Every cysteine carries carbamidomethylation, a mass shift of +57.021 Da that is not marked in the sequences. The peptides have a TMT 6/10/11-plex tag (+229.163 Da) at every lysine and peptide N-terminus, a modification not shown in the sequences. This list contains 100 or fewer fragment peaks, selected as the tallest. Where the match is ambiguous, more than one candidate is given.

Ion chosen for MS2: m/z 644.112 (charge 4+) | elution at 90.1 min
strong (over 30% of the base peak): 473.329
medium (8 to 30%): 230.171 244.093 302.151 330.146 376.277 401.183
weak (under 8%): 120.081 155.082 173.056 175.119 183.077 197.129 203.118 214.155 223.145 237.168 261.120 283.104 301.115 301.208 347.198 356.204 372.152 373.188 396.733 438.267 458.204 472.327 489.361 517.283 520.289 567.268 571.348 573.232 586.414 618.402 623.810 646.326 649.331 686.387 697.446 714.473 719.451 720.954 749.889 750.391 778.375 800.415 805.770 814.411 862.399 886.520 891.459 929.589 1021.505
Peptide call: ATDETDRDIIREPLTELK
Certainty: fairly confident
Calculated mass: 2572.4114 Da | Matched intensity: 18% | Bond coverage: 11 of 17 | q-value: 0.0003 | Taxon: Mus musculus | Precursor neutral mass: 2572.419 Da
Ions assigned: 376.277 = y1; 230.171 = whole tag; 517.283 = b3; 814.411 = b12-NH3²⁺; 489.361 = y2; 719.451 = y4; 567.268 = b8²⁺; 686.387 = y15³⁺; 720.954 = y10²⁺; 571.348 = y12³⁺; 646.326 = b4; 929.589 = y6; 618.402 = y3; 862.399 = b6; 750.391 = b11-NH3²⁺ isotope; 749.889 = b11-NH3²⁺; 301.208 = b1; 623.810 = b9²⁺

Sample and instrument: The specimen is from Mus musculus. Conditions of this sample: material: spinal cord, Triton X-100 insoluble fraction; extract: 0.5% Triton X-100 insoluble fraction. Digest: trypsin. Note that the instrument was Orbitrap Fusion Lumos.